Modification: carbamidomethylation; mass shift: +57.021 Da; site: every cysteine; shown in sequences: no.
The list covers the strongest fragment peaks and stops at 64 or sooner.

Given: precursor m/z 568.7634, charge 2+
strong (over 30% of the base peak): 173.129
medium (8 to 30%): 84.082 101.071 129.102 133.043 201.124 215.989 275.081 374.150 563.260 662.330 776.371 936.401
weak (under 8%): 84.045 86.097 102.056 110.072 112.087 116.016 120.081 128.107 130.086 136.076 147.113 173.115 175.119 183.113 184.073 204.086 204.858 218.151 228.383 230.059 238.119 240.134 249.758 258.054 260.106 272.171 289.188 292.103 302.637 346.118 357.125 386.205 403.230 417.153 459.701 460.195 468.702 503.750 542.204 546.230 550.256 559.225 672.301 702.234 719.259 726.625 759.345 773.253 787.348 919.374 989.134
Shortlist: {"TVCNVCNAAK": "99%"}
Modified residues: only the fixed ones
Formula: C44H77N15O16S2
Mass error: +0.7 ppm
Explained intensity: 74%
Backbone bonds with an ion: 8 of 9
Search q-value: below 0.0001
From protein: Zinc finger Ran-binding domain-containing protein 2 (EmuJ_001117200, A0A068YFS0)
Location: 81-90
Taxon: Echinococcus multilocularis
Precursor neutral mass: 1135.512 Da
Matched peaks: imm. K-NH3 = 84.082 | y1-H2O = 129.102 | y1-NH3 = 130.086 | imm. C(cam) = 133.043 | y1 = 147.113 | a2 = 173.129 | b2-H2O = 183.113 | b2 = 201.124 | y2 = 218.151 | VC internal = 260.106 | CN internal = 275.081 | y3 = 289.188 | CNA internal = 346.118 | VCN internal = 374.150 | y4-NH3 = 386.205 | y4 = 403.230 | CNAA internal = 417.153 | y8-NH3++ = 460.195 | y8++ = 468.702 | y5-NH3 = 546.230 | y5 = 563.260 | y6 = 662.330 | y7-NH3 = 759.345 | y7 = 776.371 | b8 = 919.374 | y8 = 936.401

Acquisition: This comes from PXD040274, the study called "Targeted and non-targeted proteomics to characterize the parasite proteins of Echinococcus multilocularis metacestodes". Sample origin: Echinococcus multilocularis. Conditions of this sample: material: metacestode vesicle tissue; method: nanoLC C18, Q Exactive, data-dependent label-free. The protease used was trypsin. Spectra were acquired by HCD fragmentation.